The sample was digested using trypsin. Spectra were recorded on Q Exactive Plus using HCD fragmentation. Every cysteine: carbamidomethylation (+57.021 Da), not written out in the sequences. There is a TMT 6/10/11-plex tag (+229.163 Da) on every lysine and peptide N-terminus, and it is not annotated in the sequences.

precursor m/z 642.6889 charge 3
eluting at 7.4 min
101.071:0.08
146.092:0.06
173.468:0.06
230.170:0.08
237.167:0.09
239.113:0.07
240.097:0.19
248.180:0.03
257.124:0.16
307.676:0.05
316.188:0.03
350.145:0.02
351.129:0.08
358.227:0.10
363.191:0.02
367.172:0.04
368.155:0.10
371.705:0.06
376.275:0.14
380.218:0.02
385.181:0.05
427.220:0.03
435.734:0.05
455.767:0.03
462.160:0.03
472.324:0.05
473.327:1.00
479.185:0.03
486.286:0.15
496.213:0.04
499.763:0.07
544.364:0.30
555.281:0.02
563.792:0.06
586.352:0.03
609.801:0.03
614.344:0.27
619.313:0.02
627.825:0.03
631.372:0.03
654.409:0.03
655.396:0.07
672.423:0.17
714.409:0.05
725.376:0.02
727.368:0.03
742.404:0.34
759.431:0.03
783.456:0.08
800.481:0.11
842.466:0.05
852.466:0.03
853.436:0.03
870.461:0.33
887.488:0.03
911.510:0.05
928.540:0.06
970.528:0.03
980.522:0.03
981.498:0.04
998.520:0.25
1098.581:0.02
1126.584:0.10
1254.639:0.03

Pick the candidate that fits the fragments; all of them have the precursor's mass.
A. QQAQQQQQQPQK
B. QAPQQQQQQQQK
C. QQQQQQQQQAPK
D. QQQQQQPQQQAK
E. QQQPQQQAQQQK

C (QQQQQQQQQAPK). Number of matched b and y ions: 3 for A, 2 for B, 15 for C, 8 for D and 4 for E.

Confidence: 99%
Fragment assignments: 376.28: y1 | 473.33: y2 | 237.17: y2²⁺ | 544.36: y3 | 672.42: y4 | 800.48: y5 | 928.54: y6 | 358.23: b1 | 486.29: b2 | 614.34: b3 | 742.40: b4 | 870.46: b5 | 998.52: b6 | 1126.58: b7 | 1254.64: b8 | 654.41: y4-H2O | 655.40: y4-NH3 | 783.46: y5-NH3 | 911.51: y6-NH3 | 725.38: b4-NH3 | 853.44: b5-NH3 | 981.50: b6-NH3 | 586.35: a3 | 714.41: a4 | 842.47: a5 | 970.53: a6 | 1098.58: a7 | 257.12: int(QQ) | 385.18: int(QQQ) | 101.07: imm. Q | 230.17: cleaved tag